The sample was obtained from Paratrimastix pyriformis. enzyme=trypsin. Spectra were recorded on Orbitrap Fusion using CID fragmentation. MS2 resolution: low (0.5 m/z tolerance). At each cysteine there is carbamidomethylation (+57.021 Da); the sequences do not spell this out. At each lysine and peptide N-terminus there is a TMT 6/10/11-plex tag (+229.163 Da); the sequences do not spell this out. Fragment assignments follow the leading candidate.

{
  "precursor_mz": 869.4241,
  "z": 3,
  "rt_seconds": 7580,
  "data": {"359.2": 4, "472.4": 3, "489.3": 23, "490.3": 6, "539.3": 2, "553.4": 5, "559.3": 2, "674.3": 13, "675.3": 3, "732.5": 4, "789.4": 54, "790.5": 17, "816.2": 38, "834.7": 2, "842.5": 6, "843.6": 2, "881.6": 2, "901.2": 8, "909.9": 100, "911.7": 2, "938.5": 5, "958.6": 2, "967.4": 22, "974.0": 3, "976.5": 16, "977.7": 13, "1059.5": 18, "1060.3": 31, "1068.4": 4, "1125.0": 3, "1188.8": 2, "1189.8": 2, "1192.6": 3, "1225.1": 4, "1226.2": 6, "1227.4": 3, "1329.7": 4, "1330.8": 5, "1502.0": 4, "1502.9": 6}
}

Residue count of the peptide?
Number of residues: 21.

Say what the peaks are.
| m/z | ion |
|---|---|
| 489.3 | y4 |
| 732.5 | y7 +AGD |
| 976.5 | y9 +MI |
| 1192.6 | y11 +TD |
| 909.9 | y16^2 |
| 967.4 | y17^2 +D |
| 1125.0 | y20^2 +LSD |
| 359.2 | b1 +E |
| 472.4 | b2 +L |
| 559.3 | b3 +S |
| 674.3 | b4 +D |
| 789.4 | b5 +D |
| 816.2 | b12^2 |
| 881.6 | b13^2 +M |
| 938.5 | b14^2 +I |
| 901.2 | y16-NH3^2 |
| 490.3 | y4 M+1 |
| 675.3 | b4 M+1 |
| 790.5 | b5 M+1 |

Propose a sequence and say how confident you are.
{"ELSDDCRPLVTDMIAGDWAGR": "99%"}

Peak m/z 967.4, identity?
m/z 967.4 is labelled y17^2, which refers to the last 17 residues (DCRPLVTDMIAGDWAGR), charge 2+.

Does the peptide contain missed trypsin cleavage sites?
No missed cleavages.